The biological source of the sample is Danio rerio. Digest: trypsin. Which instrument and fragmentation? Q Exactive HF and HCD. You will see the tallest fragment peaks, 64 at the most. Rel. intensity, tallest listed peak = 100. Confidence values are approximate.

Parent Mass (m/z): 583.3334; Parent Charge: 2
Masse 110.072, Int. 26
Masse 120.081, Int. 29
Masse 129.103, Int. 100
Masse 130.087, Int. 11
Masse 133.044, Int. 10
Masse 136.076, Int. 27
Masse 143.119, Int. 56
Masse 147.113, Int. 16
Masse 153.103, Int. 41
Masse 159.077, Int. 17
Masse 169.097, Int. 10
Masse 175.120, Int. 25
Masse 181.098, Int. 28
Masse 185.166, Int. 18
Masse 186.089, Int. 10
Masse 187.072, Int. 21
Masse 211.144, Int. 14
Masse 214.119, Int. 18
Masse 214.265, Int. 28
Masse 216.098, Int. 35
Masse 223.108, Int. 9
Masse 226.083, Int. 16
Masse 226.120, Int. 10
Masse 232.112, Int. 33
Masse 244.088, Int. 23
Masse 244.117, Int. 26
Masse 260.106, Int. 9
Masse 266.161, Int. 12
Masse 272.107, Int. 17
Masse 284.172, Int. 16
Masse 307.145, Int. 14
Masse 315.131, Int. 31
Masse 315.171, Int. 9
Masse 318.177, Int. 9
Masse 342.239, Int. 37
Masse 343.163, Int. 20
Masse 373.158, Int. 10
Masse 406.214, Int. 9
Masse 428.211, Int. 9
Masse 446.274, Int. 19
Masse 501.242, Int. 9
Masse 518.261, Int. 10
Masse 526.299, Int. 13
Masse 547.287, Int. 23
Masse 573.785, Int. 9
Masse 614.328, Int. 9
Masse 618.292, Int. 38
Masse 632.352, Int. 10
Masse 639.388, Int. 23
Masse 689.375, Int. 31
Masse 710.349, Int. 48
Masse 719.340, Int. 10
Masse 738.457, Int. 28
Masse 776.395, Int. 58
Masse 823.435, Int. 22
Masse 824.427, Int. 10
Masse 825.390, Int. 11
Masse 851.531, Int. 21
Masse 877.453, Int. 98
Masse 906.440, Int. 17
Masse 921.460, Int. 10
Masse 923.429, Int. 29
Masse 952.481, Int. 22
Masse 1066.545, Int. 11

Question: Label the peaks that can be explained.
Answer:
147.11,y1 +K
284.17,y2 +H
526.30,y4 +IE
639.39,y5 +I
738.46,y6 +V
851.53,y7 +I
187.07,b2 +DA
315.13,b3 +Q
428.21,b4 +I
129.10,y1-H2O
130.09,y1-NH3
266.16,y2-H2O
159.08,a2
110.07,imm H

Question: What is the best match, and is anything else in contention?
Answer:
#1 DAQIVIIEHK (high, 99%)

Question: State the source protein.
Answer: G1 to S phase transition 1 (gspt1l, Q7T358), residues 472 to 481; number of other genes with the same peptide: 1.

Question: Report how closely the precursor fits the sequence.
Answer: We calculate m/z 583.3324, so the error is +1.7 ppm.

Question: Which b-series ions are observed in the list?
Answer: b2, b3 and b4.

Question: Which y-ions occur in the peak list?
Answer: y1, y2, y4, y5, y6 and y7.